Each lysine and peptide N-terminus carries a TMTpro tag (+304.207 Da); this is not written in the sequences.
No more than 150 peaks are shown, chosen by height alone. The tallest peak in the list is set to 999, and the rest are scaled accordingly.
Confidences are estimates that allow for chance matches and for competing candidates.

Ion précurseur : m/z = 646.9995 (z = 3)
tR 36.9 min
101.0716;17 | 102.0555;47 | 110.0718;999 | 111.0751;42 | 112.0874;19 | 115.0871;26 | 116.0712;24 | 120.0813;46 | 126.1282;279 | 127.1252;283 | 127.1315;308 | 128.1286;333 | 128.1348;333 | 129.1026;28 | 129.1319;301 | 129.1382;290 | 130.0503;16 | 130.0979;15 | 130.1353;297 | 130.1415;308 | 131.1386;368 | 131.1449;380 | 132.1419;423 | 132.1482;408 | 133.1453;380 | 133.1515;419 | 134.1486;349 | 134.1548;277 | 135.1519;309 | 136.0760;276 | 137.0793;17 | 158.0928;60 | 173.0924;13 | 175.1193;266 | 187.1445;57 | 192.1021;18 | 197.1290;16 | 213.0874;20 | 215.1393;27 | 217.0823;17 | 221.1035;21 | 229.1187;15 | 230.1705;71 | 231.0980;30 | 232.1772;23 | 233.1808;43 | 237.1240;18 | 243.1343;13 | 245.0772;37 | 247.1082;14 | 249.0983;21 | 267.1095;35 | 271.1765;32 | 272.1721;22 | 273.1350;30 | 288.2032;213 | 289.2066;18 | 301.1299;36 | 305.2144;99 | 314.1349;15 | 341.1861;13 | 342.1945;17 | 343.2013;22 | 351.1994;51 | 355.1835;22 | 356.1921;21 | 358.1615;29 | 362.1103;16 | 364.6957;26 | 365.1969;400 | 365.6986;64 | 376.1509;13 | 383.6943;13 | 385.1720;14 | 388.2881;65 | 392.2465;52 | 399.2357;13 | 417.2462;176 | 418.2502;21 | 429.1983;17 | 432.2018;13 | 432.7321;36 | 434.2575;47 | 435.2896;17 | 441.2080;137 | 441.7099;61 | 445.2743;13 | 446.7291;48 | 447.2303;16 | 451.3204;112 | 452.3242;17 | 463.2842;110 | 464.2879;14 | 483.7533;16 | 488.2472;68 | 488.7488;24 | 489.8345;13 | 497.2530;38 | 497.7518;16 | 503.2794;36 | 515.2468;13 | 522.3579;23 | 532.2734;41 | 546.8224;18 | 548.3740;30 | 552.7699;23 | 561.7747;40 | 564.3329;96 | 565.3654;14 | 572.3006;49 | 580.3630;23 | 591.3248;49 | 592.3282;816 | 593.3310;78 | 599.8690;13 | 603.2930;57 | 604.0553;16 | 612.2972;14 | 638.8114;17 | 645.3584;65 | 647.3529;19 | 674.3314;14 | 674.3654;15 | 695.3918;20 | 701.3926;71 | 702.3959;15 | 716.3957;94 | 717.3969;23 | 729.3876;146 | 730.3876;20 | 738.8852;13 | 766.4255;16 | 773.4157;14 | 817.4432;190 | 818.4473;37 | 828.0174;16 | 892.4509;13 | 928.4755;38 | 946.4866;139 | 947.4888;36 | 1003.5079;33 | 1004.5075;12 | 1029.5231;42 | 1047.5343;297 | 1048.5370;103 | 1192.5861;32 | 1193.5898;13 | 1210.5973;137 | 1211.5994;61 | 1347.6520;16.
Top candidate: SAEHYTETALDEIR
How sure: almost certain
Modifications: only the fixed ones | Elemental formula: C77[13C]7H132N20[15N]2O30 | Calculated monoisotopic mass: 1937.9655 Da | Precursor mass error: +5.7 ppm | Matched intensity: 88% | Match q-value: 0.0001 | From protein: SRSF protein kinase 1 (Srpk1, O70551) | Measured neutral mass: 1937.977 Da | Stretches of unproven order: none
Assigned peaks:
  102.0555 Imm-E
  110.0718 Imm-H
  111.0751 Imm-H 13C
  112.0874 Imm-R-17
  126.1282 reporter ion
  127.1252 reporter ion
  127.1315 reporter ion
  128.1286 reporter ion
  128.1348 reporter ion
  129.1319 reporter ion
  129.1382 reporter ion
  130.1353 reporter ion
  130.1415 reporter ion
  131.1386 reporter ion
  131.1449 reporter ion
  132.1419 reporter ion
  132.1482 reporter ion
  133.1453 reporter ion
  133.1515 reporter ion
  134.1486 reporter ion
  134.1548 reporter ion
  135.1519 reporter ion
  136.0760 Imm-Y
  137.0793 Imm-Y 13C
  158.0928 y1-17
  173.0924 internal TA
  175.1193 y1
  213.0874 internal TE-18
  215.1393 internal EI-28
  217.0823 internal DE-28
  229.1187 internal LD
  231.0980 internal TE
  243.1343 internal EI
  245.0772 internal DE
  249.0983 internal EH-18
  267.1095 internal EH
  271.1765 y2-17
  273.1350 internal HY-28
  288.2032 y2
  289.2066 y2 13C
  301.1299 internal HY
  305.2144 intact tag
  356.1921 b4-18(2+)
  358.1615 internal LDE
  365.1969 b4(2+)
  365.6986 b4(2+) 13C
  392.2465 b1
  399.2357 y3-18
  417.2462 y3
  418.2502 y3 13C
  429.1983 internal ALDE
  435.2896 a2
  445.2743 b2-18
  446.7291 b5(2+)
  447.2303 b5(2+) 13C
  463.2842 b2
  464.2879 b2 13C
  488.2472 b6-18(2+)
  488.7488 b6-18(2+) 13C
  497.2530 b6(2+)
  497.7518 b6(2+) 13C
  515.2468 y4-17
  532.2734 y4
  552.7699 b7-18(2+)
  561.7747 b7(2+)
  564.3329 a3
  592.3282 b3
  593.3310 b3 13C
  603.2930 b8-18(2+)
  612.2972 b8(2+)
  638.8114 b9-18(2+)
  645.3584 y5
  674.3314 y11(2+)
  701.3926 a4
  702.3959 a4 13C
  716.3957 y6
  717.3969 y6 13C
  729.3876 b4
  730.3876 b4 13C
  817.4432 y7
  818.4473 y7 13C
  892.4509 b5
  928.4755 y8-18
  946.4866 y8
  947.4888 y8 13C
  1029.5231 y9-18
  1047.5343 y9
  1048.5370 y9 13C
  1192.5861 y10-18
  1193.5898 y10-18 13C
  1210.5973 y10
  1211.5994 y10 13C
  1347.6520 y11

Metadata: Sample organism: Mus musculus. Digestion of the proteins employed trypsin. MS/MS on Orbitrap Exploris 480, fragmentation by HCD.